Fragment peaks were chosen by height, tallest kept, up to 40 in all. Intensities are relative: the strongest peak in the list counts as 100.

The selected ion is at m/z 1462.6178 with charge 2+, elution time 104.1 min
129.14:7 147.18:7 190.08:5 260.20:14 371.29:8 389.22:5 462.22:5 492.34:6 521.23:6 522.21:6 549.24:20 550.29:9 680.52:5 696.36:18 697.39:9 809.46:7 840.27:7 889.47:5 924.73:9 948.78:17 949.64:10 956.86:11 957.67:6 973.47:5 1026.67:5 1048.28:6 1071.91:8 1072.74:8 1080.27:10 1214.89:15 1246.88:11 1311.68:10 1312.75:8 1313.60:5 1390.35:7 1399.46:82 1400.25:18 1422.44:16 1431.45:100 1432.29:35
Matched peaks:
m/z 147.18: y(1)
m/z 260.20: y(2)
m/z 389.22: y(3)
m/z 492.34: y(4)
m/z 549.24: y(5)
m/z 696.36: y(6)
m/z 809.46: y(7)
m/z 1311.68: y(11)
m/z 948.78: y(16)^2
m/z 1071.91: y(18)^2
m/z 190.08: b(1)
m/z 521.23: b(4)
m/z 129.14: y(1)-18
m/z 371.29: y(3)-18
m/z 550.29: y(5) isotope
m/z 697.39: y(6) isotope
m/z 1312.75: y(11) isotope
Peptide candidates:
* (+42.01)-M(+15.99)EDSM(+15.99)DMDMSPLRPQNYLFGCELK, weak, 45%
* (+42.01)-M(+15.99)EDSMDM(+15.99)DMSPLRPQNYLFGCELK, very weak, 35%
* (+42.01)-M(+15.99)EDSMDMDM(+15.99)SPLRPQNYLFGCELK, very weak, 10%
From protein: Nucleophosmin (NPM1, P06748)
Location: 1-24
Measured neutral mass: 2923.221 Da

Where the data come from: Species: Homo sapiens. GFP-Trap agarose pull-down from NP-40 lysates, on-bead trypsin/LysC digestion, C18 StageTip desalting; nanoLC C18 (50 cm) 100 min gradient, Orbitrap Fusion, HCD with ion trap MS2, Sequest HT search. Sample conditions: strain: HEK293T; material: cells; extract: GFP-Trap immunoprecipitate, on-bead tryptic digest. The peptides result from digestion with trypsin. Fragmentation by HCD; spectra measured on Orbitrap Fusion. MS2 resolution: low (0.5 m/z tolerance).